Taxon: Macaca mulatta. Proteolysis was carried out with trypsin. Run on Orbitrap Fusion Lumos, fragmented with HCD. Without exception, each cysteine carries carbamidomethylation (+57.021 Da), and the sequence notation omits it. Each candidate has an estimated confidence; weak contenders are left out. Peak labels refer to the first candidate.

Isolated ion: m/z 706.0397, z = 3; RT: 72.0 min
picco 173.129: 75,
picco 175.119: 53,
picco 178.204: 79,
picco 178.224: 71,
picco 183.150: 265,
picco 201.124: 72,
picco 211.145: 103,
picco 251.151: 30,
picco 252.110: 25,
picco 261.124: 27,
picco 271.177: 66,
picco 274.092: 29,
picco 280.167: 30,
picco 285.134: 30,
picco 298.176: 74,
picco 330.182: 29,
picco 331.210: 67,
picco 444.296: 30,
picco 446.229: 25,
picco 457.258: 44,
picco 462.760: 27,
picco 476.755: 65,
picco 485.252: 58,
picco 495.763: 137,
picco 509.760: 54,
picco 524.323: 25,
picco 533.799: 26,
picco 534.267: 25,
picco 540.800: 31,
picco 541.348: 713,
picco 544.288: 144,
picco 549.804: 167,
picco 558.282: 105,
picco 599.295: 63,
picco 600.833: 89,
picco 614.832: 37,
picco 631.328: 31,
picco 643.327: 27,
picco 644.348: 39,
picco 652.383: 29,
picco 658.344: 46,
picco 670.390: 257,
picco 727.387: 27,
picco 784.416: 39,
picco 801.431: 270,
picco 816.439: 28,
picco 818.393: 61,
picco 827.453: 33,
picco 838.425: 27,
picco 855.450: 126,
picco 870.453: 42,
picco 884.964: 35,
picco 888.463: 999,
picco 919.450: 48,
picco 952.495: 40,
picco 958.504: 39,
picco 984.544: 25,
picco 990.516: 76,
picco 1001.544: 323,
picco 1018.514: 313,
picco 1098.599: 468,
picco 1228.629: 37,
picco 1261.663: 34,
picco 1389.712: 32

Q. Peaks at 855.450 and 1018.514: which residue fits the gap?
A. Measured gap 163.064 versus residue mass 163.063: a match to tyrosine (Y).

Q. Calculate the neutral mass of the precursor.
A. Taking the proton mass 1.00728 off the m/z and then multiplying by 3 gives 2115.097 Da.

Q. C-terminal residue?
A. Arginine [R].

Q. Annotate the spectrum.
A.
y1 +R	175.119
y3 +GV	331.210
y4 +I	444.296
y5 +P	541.348
y5 2+	271.177
y6 +E	670.390
y7 +M	801.431
y8 +S	888.463
y9 +L	1001.544
y10 +P	1098.599
y10 2+	549.804
y11 +Y	1261.663
y13 +GA	1389.712
y15 2+ +NK	816.439
y16 2+ +H	884.964
y17 2+ +F	958.504
b2 +VT	201.124
b4 +FH	485.252
b5 +N	599.295
b6 +K	727.387
b7 +G	784.416
b8 +A	855.450
b9 +Y	1018.514
b9 2+	509.760
b10 2+ +P	558.282
b11 2+ +L	614.832
b12 2+ +S	658.344
y5-NH3	524.323
y6-H2O	652.383
y8-H2O	870.453
y10-H2O 2+	540.800
b3-H2O	330.182
b8-NH3	838.425
a2	173.129
a4	457.258
a8	827.453
a9	990.516
PL-CO internal	183.150
PL internal	211.145
HN internal	252.110
YP internal	261.124
PLS-H2O internal	280.167
FH internal	285.134
PLS internal	298.176

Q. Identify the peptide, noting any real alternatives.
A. {"VTFHNKGAYPLSMEPIGVR": "confident, 99%"}

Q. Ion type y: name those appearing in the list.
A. y1, y3, y4, y5, y6, y7, y8, y9, y10, y11, y13, y15, y16 and y17.

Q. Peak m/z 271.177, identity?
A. Ion: y5 2+. m/z: 271.177. Corresponds to the last 5 residues (PIGVR), charge 2+.